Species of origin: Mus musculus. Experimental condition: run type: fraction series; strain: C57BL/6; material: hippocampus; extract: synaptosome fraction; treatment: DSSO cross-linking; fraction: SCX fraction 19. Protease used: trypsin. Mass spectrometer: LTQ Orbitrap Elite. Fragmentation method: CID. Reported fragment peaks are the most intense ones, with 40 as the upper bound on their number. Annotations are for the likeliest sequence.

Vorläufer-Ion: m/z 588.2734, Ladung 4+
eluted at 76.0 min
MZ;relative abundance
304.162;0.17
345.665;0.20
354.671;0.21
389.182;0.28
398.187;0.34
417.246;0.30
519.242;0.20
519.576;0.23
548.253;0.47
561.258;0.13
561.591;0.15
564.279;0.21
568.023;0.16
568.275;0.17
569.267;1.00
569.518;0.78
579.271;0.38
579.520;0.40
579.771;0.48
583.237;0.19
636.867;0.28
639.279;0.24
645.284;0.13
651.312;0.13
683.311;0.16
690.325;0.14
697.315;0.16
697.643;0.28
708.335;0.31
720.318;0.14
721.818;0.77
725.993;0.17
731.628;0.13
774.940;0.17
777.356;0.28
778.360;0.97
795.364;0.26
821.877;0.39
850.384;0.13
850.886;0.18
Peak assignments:
304.162: y2
417.246: y3
564.279: y4
651.312: y5
708.335: y6
354.671: y6^2
795.364: y7
398.187: y7^2
721.818: b12^2
778.360: b13^2
821.877: b14^2
850.384: b15^2
645.284: b17^3
725.993: b19^3
690.325: y6-H2O
345.665: y6-H2O^2
777.356: y7-H2O
389.182: y7-H2O^2
850.886: b15^2 isotope
Candidate peptides:
1. LEDSENHRNAFEISGSM[Oxidation]IER, near certain
Modifications: oxidation on M17
Theoretical neutral mass: 2349.0655 Da
Source protein: Rho guanine nucleotide exchange factor 7 (Arhgef7, Q9ES28)
Residues: 515-534
Organism: Mus musculus
Precursor neutral mass: 2349.064 Da
Residues the ladder does not order: L1-E12